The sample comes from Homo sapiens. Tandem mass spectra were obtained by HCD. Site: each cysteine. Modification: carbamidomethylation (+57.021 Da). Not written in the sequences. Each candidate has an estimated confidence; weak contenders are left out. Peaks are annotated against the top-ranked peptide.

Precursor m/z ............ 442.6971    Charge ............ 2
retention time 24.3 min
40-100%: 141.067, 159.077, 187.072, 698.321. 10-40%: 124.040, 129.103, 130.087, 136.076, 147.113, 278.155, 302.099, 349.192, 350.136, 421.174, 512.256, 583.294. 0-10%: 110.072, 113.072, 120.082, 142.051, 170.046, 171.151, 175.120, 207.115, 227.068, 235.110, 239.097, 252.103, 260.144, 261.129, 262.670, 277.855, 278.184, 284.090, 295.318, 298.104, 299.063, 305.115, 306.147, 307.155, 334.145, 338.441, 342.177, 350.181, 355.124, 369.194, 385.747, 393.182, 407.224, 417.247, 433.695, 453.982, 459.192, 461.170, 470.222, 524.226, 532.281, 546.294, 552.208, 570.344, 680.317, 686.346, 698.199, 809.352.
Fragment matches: y1 147.11 | y2 278.16 | y3 349.19 | y4 512.26 | y5 583.29 | y6 698.32 | b2 187.07 | b3 302.10 | y1-H2O 129.10 | y1-NH3 130.09 | y2-H2O 260.14 | y2-NH3 261.13 | y6-H2O 680.32 | y7-H2O 809.35 | b3-H2O 284.09 | b4-H2O 355.12 | a2 159.08 | parent-H2O++ 433.70 | int AY-CO 207.12 | int AY 235.11 | int AYA 306.15 | int DAY 350.14 | int DAYA 421.17 | Y immonium 136.08
Call: GEDAYAMK (almost certain)
Modified residues: none; Elemental formula: C37H57N9O14S; Calculated monoisotopic mass: 883.3746 Da; Mass error: +5.7 ppm; Share of listed intensity explained: 76%; Order not fixed by the main ion series: G1-E2